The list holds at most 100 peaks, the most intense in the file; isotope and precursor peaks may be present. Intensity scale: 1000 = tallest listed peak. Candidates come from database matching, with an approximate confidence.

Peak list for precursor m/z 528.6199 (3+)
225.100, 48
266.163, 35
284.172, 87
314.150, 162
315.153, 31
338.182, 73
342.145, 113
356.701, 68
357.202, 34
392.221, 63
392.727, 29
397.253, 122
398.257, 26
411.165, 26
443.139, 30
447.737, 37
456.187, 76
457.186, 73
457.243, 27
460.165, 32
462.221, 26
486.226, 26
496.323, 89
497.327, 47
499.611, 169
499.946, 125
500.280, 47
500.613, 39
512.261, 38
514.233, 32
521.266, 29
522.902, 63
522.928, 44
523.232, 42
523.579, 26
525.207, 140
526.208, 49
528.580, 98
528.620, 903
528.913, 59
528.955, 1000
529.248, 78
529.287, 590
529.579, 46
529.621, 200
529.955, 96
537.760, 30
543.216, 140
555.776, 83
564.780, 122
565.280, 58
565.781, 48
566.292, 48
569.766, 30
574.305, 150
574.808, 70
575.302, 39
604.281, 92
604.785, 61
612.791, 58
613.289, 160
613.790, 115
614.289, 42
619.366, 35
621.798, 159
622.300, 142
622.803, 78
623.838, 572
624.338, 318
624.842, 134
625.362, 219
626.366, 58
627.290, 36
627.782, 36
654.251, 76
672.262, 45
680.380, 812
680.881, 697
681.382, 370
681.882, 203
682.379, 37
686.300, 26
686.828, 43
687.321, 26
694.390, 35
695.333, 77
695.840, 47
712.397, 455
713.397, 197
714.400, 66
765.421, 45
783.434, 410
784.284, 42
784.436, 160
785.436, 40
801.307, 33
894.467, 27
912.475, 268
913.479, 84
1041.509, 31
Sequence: SHIVGRPMSILMSR
Posterior probability: 90%
Neutral mass: 1582.838 Da
Assigned peaks: 225.100 = b2 | 338.182 = b3 | 499.611 = y13 3+ | 499.946 = y13 3+ iso1 | 500.280 = y13 3+ iso2 | 500.613 = y13 3+ iso3 | 528.620 = prec 3+ | 528.955 = prec 3+ iso1 | 529.287 = prec 3+ iso2 | 529.621 = prec 3+ iso3 | 574.305 = y10 2+ | 574.808 = y10 2+ iso1 | 619.366 = y5 | 623.838 = y11 2+ | 624.338 = y11 2+ iso1 | 624.842 = y11 2+ iso2 | 680.380 = y12 2+ | 680.881 = y12 2+ iso1 | 681.382 = y12 2+ iso2 | 681.882 = y12 2+ iso3

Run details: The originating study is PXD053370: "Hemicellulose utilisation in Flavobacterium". The material is from Flavobacterium sp. F52. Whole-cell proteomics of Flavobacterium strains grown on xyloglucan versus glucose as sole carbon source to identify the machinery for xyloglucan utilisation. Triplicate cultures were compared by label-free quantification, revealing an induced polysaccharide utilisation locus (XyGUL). Recorded for this sample: strain: DSM2064 (UW101); material: whole cells; medium: minimal A medium with xyloglucan. The digest was prepared with trypsin. Tandem mass spectra were obtained on Orbitrap Fusion.